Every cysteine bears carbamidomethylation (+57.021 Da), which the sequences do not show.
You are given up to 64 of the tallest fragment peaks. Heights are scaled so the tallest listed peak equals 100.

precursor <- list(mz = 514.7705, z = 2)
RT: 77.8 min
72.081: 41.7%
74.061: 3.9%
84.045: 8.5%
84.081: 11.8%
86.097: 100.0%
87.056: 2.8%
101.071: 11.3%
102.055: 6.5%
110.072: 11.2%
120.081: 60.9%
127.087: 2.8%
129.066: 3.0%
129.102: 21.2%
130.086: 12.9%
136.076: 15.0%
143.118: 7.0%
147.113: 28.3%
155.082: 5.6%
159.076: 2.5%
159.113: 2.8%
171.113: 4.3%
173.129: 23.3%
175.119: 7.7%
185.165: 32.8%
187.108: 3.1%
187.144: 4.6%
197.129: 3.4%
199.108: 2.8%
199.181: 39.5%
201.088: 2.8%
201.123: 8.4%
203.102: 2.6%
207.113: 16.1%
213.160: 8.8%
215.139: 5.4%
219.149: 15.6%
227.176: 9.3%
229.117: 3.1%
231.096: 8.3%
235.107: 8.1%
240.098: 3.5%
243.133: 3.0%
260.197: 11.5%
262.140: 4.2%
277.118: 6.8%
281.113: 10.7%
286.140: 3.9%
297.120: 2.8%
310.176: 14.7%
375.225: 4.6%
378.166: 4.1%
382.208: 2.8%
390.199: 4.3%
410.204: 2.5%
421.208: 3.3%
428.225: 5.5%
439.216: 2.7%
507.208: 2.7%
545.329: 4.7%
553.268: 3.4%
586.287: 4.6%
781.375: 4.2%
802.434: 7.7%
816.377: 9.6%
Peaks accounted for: 72.081 V immonium; 74.061 T immonium; 84.045 E-H2O immonium; 84.081 K-NH3 immonium; 86.097 L/I immonium; 102.055 E immonium; 120.081 F immonium; 129.102 y1-H2O; 130.086 y1-NH3; 136.076 Y immonium; 147.113 y1; 185.165 a2; 187.144 int. LT-CO; 197.129 int. LT-H2O; 203.102 int. TE-CO; 213.160 b2; 215.139 int. LT; 231.096 int. TE; 277.118 int. EF; 310.176 y2; 378.166 int. TEF; 421.208 y3-H2O; 439.216 y3; 507.208 int. TEFE; 586.287 y4; 816.377 y6
Likeliest peptide: VLTEFEYK (0.99)
Elemental formula: C49H73N9O15 | Mass error: +3.7 ppm | Share of listed intensity explained: 61% | Bond coverage: 5 of 7 | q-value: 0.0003 | Protein: Xylosyltransferase sqv-6 (sqv-6, Q965Q8) | Protein positions: 124-131 | Organism: Caenorhabditis elegans | Measured neutral mass: 1027.526 Da

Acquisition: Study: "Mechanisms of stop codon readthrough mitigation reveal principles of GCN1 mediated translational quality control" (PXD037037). Species listed for the study: Caenorhabditis elegans and Homo sapiens. The digestion used trypsin. Recorded with HCD fragmentation (instrument: Q Exactive HF).